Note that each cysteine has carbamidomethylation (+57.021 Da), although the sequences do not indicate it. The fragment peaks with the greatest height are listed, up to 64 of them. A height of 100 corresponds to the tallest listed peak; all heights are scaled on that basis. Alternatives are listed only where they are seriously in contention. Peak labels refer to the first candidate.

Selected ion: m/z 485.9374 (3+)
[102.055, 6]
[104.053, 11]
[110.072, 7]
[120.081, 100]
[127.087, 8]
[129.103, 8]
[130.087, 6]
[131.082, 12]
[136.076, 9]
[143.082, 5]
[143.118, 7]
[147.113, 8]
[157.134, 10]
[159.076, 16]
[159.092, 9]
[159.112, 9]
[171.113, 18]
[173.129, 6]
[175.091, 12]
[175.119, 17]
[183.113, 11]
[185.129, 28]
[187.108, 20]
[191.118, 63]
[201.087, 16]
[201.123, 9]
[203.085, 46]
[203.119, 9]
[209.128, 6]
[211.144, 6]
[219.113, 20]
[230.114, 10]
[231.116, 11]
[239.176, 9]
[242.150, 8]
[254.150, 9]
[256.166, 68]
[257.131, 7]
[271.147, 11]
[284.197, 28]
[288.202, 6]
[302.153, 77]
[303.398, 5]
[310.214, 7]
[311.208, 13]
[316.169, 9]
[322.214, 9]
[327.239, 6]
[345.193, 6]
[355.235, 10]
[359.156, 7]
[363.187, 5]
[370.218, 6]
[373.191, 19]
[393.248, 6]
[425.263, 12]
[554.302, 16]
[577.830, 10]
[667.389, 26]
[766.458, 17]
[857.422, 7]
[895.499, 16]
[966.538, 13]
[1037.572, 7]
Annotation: 102.06: E immonium, 110.07: H immonium, 120.08: F immonium, 175.12: y1, 191.12: a2, 219.11: b2, 230.11: int SAA, 288.20: y2, 359.16: int SAAE, 425.26: y3, 554.30: y4, 667.39: y5, 766.46: y6, 895.50: y7, 966.54: y8, 1037.57: y9
Interpretation: AFLSAAEVLEHLR (99%)
Formula: C66H106N18O19
Precursor mass error: +1.5 ppm
Bonds covered: 10 of 12
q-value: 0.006
From protein: Ketimine reductase mu-crystallin (CRYM, A0ABI7YTM2)
Organism: Felis catus
Neutral mass: 1454.790 Da
Specificity: one end was not made by the enzyme
Residues whose order the peaks leave open: A1-F2, L3-S4

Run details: Biological source: Felis catus. Recorded for this sample: material: brain tissue; health: healthy. The proteins underwent trypsin digestion. Fragmentation: HCD; instrument: Q Exactive HF.